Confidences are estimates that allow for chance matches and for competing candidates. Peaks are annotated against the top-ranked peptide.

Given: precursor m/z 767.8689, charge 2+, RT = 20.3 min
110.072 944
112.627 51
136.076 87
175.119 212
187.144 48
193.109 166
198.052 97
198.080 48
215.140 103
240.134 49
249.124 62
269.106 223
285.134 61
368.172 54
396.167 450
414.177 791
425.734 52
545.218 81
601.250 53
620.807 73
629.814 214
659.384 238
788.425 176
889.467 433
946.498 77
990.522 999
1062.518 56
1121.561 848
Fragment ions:
- y1, 175.119
- y6, 659.384
- y7, 788.425
- y8, 889.467
- y9, 990.522
- y10, 1121.561
- y11^2, 629.814
- b3, 414.177
- b4, 545.218
- y11-H2O^2, 620.807
- b3-H2O, 396.167
- a2, 249.124
- int(TI-CO), 187.144
- int(TI), 215.140
- int(HM), 269.106
- int(FH), 285.134
- immonium H, 110.072
Ranked matches:
  EFHMTTEAQATIR | 0.99
Mass error: -0.9 ppm
Intensity explained: 88%
Species: Homo sapiens
Cleavage: one end was not made by the enzyme
Residues the ladder does not order: E1-F2, A8-I12

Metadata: The biological material was derived from Homo sapiens. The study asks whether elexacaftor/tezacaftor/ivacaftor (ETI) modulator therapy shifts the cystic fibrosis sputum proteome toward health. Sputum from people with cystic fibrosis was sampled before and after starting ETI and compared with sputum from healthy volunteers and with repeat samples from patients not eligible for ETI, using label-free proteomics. Sample details: material: sputum. Digestion of the proteins employed trypsin. The measurements were made on Q Exactive HF.